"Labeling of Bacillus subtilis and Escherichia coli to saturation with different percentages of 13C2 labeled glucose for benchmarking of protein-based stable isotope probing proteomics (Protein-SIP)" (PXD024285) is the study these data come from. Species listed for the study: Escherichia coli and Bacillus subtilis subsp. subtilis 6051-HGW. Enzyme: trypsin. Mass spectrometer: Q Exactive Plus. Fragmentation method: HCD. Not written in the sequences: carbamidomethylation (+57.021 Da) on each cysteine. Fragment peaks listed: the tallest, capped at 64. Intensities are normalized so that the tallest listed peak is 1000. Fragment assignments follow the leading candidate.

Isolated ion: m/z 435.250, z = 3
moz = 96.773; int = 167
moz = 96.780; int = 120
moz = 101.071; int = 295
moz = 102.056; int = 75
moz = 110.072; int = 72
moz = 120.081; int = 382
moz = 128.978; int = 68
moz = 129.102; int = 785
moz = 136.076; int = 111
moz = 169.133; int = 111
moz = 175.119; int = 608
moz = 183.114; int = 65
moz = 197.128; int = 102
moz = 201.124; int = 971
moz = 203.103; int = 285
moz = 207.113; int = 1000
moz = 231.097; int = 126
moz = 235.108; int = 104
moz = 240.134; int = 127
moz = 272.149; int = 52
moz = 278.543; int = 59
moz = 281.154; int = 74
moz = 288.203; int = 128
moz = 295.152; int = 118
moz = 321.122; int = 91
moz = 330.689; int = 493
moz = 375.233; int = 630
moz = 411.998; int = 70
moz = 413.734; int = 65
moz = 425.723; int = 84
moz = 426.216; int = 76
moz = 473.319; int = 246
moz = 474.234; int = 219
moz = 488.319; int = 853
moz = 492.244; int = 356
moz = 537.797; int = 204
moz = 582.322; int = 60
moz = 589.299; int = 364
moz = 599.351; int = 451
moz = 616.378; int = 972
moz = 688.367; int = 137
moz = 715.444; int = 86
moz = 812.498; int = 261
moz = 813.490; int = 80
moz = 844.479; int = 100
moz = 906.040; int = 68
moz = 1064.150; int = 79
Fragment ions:
175.119,y1
288.203,y2
375.233,y3
488.319,y4
616.378,y5
715.444,y6
812.498,y7
235.108,b2
492.244,b4
589.299,b5
295.152,b5 2+
688.367,b6
599.351,y5-NH3
474.234,b4-H2O
207.113,a2
169.133,internal PV-CO
183.114,internal LS-H2O
197.128,internal PV
201.124,internal LS
101.071,Imm-Q
102.056,Imm-E
120.081,Imm-F
Best hit: SFKEPVQLSLR
Reliability: 0.99
Other candidates: none found
Mods: none
Molecular formula: C59H98N16O17
Monoisotopic mass: 1302.7296 Da
Explained intensity: 69%
Bond coverage: 8 of 10
Protein match: Trifunctional nucleotide phosphoesterase protein YfkN (yfkN, O34313)